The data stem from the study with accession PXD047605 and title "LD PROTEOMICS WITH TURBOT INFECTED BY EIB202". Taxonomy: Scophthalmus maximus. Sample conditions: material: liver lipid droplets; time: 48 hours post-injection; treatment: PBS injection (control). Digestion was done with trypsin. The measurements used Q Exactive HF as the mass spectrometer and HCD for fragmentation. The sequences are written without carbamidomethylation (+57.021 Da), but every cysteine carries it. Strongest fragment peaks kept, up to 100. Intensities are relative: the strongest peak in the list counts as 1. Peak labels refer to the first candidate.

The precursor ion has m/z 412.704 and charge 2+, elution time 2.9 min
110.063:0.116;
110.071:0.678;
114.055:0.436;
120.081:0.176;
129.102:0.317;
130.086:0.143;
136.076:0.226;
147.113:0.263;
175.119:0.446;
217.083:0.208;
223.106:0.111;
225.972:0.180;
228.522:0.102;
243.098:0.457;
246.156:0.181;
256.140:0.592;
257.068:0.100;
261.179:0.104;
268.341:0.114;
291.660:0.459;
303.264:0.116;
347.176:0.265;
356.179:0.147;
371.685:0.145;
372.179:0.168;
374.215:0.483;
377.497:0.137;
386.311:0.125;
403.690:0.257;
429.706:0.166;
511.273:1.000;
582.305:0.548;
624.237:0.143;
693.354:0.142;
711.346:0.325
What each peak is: imm. H at 110.071 | b1 at 114.055 | y1 at 175.119 | b2 at 243.098 | y2 at 246.156 | y4^2 at 256.140 | y5^2 at 291.660 | y6-H2O^2 at 347.176 | y6^2 at 356.179 | y3 at 374.215 | y4 at 511.273 | y5 at 582.305
Top candidate: [Acetyl]-AEAHQAR
Estimated confidence: confident
Modified residues: acetylation on the N-terminus
Chemical formula: C33H53N13O12
Matched intensity: 59%
Backbone bonds with an ion: 6 of 6
Source protein: Protein FAM136A (fam136a, A0A2U9CHH7)
Protein positions: 2-8
Observed mass: 823.393 Da